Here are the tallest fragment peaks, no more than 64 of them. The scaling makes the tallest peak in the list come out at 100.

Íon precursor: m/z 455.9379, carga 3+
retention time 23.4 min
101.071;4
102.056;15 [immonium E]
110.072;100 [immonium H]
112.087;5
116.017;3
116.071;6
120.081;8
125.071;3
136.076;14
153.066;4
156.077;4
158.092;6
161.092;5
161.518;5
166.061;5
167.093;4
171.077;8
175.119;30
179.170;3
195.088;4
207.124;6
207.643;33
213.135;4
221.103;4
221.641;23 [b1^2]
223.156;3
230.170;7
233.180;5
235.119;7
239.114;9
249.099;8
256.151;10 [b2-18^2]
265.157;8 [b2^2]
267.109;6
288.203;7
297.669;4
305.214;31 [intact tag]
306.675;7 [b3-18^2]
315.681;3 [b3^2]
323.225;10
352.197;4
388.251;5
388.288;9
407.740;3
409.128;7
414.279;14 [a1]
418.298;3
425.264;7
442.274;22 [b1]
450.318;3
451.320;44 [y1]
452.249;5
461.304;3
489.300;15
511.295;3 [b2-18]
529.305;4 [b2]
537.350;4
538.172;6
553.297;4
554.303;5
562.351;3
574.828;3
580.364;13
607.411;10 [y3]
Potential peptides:
1) [+304.2071]-HSTEGVK[+304.2071] | 85%
Mods: a TMTpro tag on the N-terminus and a TMTpro tag on K7
Chemical formula: C47[13C]14H102N12[15N]4O18
Calculated monoisotopic mass: 1364.7909 Da
Mass error: +0.7 ppm
Matched intensity: 47%
Bond coverage: 5 of 6
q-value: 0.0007
Protein: Poly(A) polymerase alpha (PAPOLA, P51003)
Location: 508-514
Protein's organism: Homo sapiens
Precursor neutral mass: 1364.792 Da
Residues whose order the peaks leave open: G5-V6

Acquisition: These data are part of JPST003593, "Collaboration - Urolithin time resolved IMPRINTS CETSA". The specimen is from Homo sapiens. Recorded for this sample: strain: HEK293; material: cells; fraction: 8. Proteolysis: trypsin. Fragmentation by HCD; spectra measured on Q Exactive.